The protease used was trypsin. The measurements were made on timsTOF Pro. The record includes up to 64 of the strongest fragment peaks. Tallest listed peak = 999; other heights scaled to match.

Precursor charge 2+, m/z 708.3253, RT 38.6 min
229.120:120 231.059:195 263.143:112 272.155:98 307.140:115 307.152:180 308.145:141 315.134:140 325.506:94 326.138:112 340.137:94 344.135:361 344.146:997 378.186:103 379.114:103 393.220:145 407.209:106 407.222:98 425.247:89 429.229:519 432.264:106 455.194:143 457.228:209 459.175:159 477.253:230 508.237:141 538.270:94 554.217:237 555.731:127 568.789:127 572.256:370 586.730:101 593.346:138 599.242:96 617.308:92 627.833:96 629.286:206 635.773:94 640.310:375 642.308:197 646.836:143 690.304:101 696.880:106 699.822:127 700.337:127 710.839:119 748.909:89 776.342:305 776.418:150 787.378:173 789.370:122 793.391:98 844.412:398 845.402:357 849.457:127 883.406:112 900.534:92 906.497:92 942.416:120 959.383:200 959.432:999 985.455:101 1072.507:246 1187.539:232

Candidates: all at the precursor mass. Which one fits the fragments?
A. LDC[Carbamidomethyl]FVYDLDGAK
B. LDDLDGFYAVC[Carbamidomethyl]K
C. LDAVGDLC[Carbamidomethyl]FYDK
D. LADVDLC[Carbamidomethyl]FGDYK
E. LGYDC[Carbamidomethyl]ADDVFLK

B

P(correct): 0.99
Identified fragments: [(229.120, "b2"), (307.140, "y2"), (326.138, "b3-H2O"), (344.146, "b3"), (457.228, "b4"), (459.175, "int. DDLD"), (477.253, "y4"), (572.256, "b5"), (629.286, "b6"), (640.310, "y5"), (699.822, "precursor-NH3++"), (776.342, "b7"), (787.378, "y6"), (844.412, "y7"), (942.416, "y8-NH3"), (959.432, "y8"), (1072.507, "y9"), (1187.539, "y10")]